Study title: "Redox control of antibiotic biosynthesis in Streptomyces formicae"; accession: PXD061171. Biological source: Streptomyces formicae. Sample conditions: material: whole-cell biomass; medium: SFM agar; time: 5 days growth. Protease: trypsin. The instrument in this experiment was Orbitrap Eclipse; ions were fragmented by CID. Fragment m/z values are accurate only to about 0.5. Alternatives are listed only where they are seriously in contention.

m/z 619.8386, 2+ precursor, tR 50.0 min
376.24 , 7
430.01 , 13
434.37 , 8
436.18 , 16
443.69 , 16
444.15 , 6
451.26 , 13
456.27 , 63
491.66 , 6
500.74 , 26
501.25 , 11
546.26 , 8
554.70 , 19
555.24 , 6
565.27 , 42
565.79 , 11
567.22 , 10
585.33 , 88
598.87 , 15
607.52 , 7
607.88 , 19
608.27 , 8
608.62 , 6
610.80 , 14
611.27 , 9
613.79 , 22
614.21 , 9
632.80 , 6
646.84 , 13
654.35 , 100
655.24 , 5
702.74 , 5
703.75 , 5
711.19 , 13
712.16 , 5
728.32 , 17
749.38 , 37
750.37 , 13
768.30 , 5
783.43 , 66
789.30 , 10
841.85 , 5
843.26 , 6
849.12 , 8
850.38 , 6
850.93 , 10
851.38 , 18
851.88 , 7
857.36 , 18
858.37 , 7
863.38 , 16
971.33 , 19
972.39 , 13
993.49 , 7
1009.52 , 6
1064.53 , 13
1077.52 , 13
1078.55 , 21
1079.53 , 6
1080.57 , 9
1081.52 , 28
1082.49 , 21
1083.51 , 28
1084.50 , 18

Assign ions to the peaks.
376.24: b1+; 456.27: y4+; 585.33: y5+; 610.80: p-H2O++; 654.35: b3+; 655.24: b3+ M+1; 783.43: b4+; 863.38: y7+; 993.49: b6+; 1064.53: b7+

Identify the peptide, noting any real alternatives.
(+304.21)-AYDEPLAR
Confidence: 0.99

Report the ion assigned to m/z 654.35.
The peak at m/z 654.35 is assigned to b3+, which represents the first 3 residues (AYD), charge 1+.

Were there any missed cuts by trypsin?
Missed cleavages: none.

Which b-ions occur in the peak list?
b1, b3, b4, b6 and b7.